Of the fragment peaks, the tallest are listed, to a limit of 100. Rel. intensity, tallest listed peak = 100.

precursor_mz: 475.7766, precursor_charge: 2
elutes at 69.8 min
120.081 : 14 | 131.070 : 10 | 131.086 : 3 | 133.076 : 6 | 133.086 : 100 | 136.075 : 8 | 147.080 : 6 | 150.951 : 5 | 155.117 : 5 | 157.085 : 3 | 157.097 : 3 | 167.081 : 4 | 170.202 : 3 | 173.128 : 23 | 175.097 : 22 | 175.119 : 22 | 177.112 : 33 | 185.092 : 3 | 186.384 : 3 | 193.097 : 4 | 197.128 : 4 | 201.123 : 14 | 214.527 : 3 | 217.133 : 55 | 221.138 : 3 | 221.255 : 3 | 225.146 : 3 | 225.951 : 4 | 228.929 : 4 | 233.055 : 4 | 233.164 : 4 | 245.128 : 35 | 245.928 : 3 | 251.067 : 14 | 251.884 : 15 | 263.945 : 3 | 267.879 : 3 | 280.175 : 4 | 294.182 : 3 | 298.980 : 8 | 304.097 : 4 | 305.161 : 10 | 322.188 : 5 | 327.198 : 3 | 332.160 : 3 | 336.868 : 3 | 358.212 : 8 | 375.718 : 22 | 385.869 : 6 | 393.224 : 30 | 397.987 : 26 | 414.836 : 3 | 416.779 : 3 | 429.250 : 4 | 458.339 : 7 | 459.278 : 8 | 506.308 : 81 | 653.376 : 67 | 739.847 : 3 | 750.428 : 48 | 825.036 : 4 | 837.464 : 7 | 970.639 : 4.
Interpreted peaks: 120.081 [immonium F] | 157.097 [internal SP-CO] | 167.081 [internal SP-H2O] | 173.128 [a2] | 175.119 [y1] | 185.092 [internal SP] | 201.123 [b2] | 217.133 [internal PF-CO] | 245.128 [internal PF] | 305.161 [y2-NH3] | 322.188 [y2] | 332.160 [internal SPF] | 358.212 [internal PFL] | 375.718 [y6(2+)] | 393.224 [y3] | 429.250 [internal PFLA] | 506.308 [y4] | 653.376 [y5] | 750.428 [y6] | 837.464 [y7]
Likeliest peptide: LSPFLAFR - 0.90; alternatively ISPFLAFR - 0.10
These differ only by I and L, which have the same mass.
Modifications: none; Elemental formula: C47H71N11O10; Calculated monoisotopic mass: 949.5385 Da; Intensity explained: 55%; Observed mass: 949.539 Da; Residues the ladder does not order: none

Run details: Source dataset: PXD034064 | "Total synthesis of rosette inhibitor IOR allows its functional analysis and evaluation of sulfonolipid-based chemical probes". Proteins were proteolysed with trypsin.